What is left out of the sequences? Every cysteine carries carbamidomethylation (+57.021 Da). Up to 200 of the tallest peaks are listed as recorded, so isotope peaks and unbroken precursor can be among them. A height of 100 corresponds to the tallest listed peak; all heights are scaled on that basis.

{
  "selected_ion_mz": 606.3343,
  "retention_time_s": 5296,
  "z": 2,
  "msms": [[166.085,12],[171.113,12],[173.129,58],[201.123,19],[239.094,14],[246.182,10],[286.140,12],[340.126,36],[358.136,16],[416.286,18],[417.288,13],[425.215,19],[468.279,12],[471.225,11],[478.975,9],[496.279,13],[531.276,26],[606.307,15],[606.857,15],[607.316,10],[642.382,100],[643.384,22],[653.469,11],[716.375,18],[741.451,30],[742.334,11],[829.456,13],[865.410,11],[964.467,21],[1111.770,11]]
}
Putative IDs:
1. ENNLVPEGLVK, probability 99%
Mods: none
Chemical formula: C53H90N14O18
Calculated monoisotopic mass: 1210.6558 Da
Error: -1.4 ppm
Matched intensity: 45%
Backbone bonds with an ion: 5 of 10
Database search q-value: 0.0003
From protein: Methylenetetrahydrofolate--tRNA-(uracil-5-)-methyltransferase TrmFO (trmFO, O66913)
Order not shown by the fragments: E1-N3, P6-E7, G8-L9, V10-K11
Peak assignments:
| m/z | ion |
|---|---|
| 642.38 | y6 |
| 340.13 | b3-H2O |
| 741.45 | y7 |
| 643.38 | y6 13C |
| 416.29 | y4 |
| 358.14 | b3 |
| 496.28 | internal PEGLV |
| 171.11 | internal GL |
| 471.23 | b4 |
| 246.18 | y2 |

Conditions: Derived from Aquifex aeolicus. The sample: strain: VF5; material: cells; medium: SME mineral medium with H2/CO2 and thiosulfate; time: late exponential phase; extract: soluble fraction. The peptides come from proteins digested with trypsin. MS2 spectra: HCD, acquired on Q Exactive.